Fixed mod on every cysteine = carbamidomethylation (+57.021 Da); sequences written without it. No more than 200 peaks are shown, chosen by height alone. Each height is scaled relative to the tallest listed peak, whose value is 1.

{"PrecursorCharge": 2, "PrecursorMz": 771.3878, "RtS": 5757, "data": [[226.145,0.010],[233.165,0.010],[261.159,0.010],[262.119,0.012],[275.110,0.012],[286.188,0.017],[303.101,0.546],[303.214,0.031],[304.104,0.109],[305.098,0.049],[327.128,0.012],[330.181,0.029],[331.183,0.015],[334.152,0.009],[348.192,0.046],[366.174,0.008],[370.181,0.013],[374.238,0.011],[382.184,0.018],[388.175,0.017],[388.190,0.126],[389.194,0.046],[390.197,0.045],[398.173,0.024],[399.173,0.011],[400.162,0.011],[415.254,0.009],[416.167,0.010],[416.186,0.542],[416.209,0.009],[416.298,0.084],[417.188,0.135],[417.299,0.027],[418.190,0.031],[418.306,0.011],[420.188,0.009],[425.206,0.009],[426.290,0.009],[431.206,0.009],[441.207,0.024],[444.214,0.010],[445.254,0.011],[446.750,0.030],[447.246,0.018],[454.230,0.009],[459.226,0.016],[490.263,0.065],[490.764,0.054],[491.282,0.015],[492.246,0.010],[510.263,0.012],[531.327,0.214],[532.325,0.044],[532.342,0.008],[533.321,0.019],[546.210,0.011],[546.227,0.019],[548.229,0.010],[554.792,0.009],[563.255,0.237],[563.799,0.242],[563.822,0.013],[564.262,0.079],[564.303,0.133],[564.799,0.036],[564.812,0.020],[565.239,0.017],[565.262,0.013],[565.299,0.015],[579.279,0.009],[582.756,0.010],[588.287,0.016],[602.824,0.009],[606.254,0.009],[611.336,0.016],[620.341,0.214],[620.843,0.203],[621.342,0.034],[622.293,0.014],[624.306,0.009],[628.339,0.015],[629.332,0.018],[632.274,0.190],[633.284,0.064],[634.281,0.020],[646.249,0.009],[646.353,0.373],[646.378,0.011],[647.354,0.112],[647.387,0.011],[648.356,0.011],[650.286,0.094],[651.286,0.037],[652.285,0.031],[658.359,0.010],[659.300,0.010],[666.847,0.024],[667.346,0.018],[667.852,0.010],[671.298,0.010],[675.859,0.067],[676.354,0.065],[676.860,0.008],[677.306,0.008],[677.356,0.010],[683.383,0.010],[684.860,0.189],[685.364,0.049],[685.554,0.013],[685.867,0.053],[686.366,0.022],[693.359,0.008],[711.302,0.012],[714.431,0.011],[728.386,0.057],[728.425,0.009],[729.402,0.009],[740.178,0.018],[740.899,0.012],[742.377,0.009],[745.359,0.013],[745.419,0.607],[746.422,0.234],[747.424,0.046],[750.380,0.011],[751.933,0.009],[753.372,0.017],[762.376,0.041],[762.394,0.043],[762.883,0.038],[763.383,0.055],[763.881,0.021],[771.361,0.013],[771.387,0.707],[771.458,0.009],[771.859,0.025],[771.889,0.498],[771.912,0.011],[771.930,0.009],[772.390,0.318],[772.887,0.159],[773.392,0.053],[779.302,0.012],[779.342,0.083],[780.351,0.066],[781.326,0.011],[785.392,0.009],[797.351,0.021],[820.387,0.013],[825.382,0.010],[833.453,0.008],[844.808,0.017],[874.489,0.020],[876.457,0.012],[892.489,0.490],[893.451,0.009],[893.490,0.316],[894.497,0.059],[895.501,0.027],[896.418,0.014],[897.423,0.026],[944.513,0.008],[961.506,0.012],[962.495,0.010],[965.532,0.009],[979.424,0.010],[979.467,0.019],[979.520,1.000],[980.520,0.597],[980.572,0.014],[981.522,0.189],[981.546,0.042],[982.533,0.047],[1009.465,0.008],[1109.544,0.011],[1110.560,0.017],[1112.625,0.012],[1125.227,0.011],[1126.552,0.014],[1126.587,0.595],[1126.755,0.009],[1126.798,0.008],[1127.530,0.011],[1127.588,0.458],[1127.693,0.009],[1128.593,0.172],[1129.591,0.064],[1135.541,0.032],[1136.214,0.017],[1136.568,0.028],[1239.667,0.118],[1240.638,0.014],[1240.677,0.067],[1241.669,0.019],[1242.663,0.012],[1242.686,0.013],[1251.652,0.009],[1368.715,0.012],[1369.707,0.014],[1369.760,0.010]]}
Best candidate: (+42.01)-MELFSFVDDIKR (confidence 99%)
Molecular formula: C70H108N16O21S
Calculated mass: 1540.7596 Da
Error: +1.0 ppm
Intensity explained: 82%
Bond coverage: 10 of 11
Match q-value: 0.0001
Neutral mass: 1540.761 Da
Order taken from the database: K11-R12
Ion assignments: y2+ = 303.21, y3+ = 416.30, y4+ = 531.33, y5+ = 646.35, y6+ = 745.42, y7+ = 892.49, y7++ = 446.75, y8+ = 979.52, y8++ = 490.26, y9+ = 1126.59, y9++ = 563.80, y10+ = 1239.67, y10++ = 620.34, y11+ = 1368.72, y11++ = 684.86, b2+ = 303.10, b3+ = 416.19, b4+ = 563.26, b5+ = 650.29, b6+ = 797.35, b7+ = 896.42, y2-NH3+ = 286.19, y5-H2O+ = 628.34, y6-NH3+ = 728.39, y8-H2O+ = 961.51, y8-NH3+ = 962.50, y9-H2O++ = 554.79, y10-H2O++ = 611.34, y11-H2O++ = 675.86, b3-H2O+ = 398.17, b5-H2O+ = 632.27, b6-H2O+ = 779.34, a3+ = 388.19, a5+ = 622.29, precursor-H2O++ = 762.38, precursor++ = 771.39, internal LF-CO = 233.17, internal LF = 261.16, internal LFS-H2O = 330.18, internal LFS = 348.19, b2+ iso1 = 304.10, a3+ iso1 = 389.19, b3+ iso1 = 417.19, y3+ iso1 = 417.30, b3+ iso2 = 418.19, y3+ iso2 = 418.31, y8++ iso1 = 490.76, b4+ iso1 = 564.26, y9++ iso1 = 564.30, y10++ iso1 = 620.84, y10++ iso2 = 621.34, y5+ iso1 = 647.35, y5+ iso2 = 648.36, b5+ iso1 = 651.29, b5+ iso2 = 652.29, y11++ iso1 = 685.36, y11++ iso2 = 685.87, y11++ iso3 = 686.37, y6+ iso1 = 746.42, y6+ iso2 = 747.42, precursor-H2O++ iso1 = 762.88, precursor-H2O++ iso2 = 763.38, precursor-H2O++ iso3 = 763.88, precursor++ iso1 = 771.89, precursor++ iso2 = 772.39, precursor++ iso3 = 772.89, b6-H2O+ iso1 = 780.35, y7+ iso1 = 893.49, y7+ iso2 = 894.50, y7+ iso3 = 895.50, y8+ iso1 = 980.52, y8+ iso2 = 981.52, y8+ iso3 = 982.53, y10+ iso1 = 1240.68, y10+ iso2 = 1241.67, y10+ iso3 = 1242.66, y11+ iso1 = 1369.71

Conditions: The biological source of the sample is Adineta vaga. Sample details: material: whole animal soluble protein extract. Protein digestion was performed with trypsin. For these measurements the instrument was timsTOF Pro.